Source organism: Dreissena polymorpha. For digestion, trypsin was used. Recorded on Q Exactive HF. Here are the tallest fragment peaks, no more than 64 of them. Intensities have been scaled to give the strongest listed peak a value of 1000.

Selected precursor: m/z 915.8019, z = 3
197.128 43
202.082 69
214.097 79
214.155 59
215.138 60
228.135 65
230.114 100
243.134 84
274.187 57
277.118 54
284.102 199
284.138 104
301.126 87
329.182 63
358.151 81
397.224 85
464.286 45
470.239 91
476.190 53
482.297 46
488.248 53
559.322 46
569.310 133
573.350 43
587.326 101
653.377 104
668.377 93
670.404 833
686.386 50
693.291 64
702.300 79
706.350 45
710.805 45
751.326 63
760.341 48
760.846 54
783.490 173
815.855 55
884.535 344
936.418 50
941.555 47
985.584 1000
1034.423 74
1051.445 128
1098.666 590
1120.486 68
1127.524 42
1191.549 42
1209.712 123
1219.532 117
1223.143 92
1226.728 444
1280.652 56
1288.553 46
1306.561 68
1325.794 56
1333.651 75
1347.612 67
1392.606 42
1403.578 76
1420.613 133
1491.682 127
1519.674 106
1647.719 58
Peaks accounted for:
ion	m/z
y2 +VR	274.187
y4 +WI	573.350
y5 +P	670.404
y6 +I	783.490
y7 +T	884.535
y8 +T	985.584
y9 +I	1098.666
y10 +Q	1226.728
y11 +V	1325.794
y21 2+	1223.143
b2 +WN	301.126
b3 +G	358.151
b7	936.418
b8 +D	1051.445
b10 +PA	1219.532
b11 +S	1306.561
b12 +N	1420.613
b12 2+	710.805
b13 +V	1519.674
b13 2+	760.341
b14 +Q	1647.719
y5-NH3	653.377
b2-NH3	284.102
b8-NH3	1034.423
b11-H2O	1288.553
b12-NH3	1403.578
b12-NH3 2+	702.300
b14-NH3 2+	815.855
a12	1392.606
a13	1491.682
internal IT-H2O	197.128
internal SN	202.082
internal IT	215.138
internal VQ	228.135
internal PW	284.138
internal IPW	397.224
b13 2+ isotope	760.846
Call: WNGYC[Carbamidomethyl]VRDPASNVQITTIPWIVR
Reliability: 99%
Competing matches: none
Calculated mass: 2744.3857 Da
Precursor error: -0.7 ppm
Share of listed intensity explained: 76%
From protein: Uncharacterized protein (DPMN_037637, A0A9D4RQ01)
Species: Dreissena polymorpha
Precursor neutral mass: 2744.384 Da